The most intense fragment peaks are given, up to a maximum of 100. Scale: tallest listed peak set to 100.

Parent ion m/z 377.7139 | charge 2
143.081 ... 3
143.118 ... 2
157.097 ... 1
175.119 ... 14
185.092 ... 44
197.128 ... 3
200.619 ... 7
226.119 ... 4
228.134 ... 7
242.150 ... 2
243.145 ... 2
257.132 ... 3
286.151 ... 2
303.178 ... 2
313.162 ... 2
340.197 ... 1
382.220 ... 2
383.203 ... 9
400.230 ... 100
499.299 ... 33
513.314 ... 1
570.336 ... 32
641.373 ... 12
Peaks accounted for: y1+ +R 175.119, y2+ +Q 303.178, y3+ +P 400.230, y4+ +V 499.299, y5+ +A 570.336, y6+ +A 641.373, b2+ +[+42.0106]-AA 185.092, y2-NH3+ 286.151, y3-H2O+ 382.220, y3-NH3+ 383.203, a2+ 157.097, a3+ 228.134, int(AA) 143.081, int(VP) 197.128, int(PQ) 226.119, int(AAV) 242.150
Rank 1: [+42.0106]-AAAVPQR - secure
Modifications: acetylation on the N-terminus
Chemical formula: C32H55N11O10
Theoretical neutral mass: 753.4133 Da
Cleavages seen: 6 of 6
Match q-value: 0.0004
Protein match: Peptidyl-prolyl cis-trans isomerase FKBP3 (Fkbp3, Q62446)
Protein's organism: Mus musculus
Residues whose order the peaks leave open: none

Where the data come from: The sample was taken from Mus musculus. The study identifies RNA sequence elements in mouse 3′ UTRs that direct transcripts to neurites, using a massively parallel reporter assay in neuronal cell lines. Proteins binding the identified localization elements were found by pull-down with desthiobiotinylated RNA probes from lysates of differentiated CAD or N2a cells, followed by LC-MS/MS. Sample conditions: material: RNA pull-down eluate from differentiated neuronal cell lysate; extract: desthiobiotinylated RNA affinity purification. The digesting enzyme was trypsin. Source instrument: Q Exactive HF. The peak lists were processed by MaxQuant, which moves fragments of known charge to their 1+ m/z.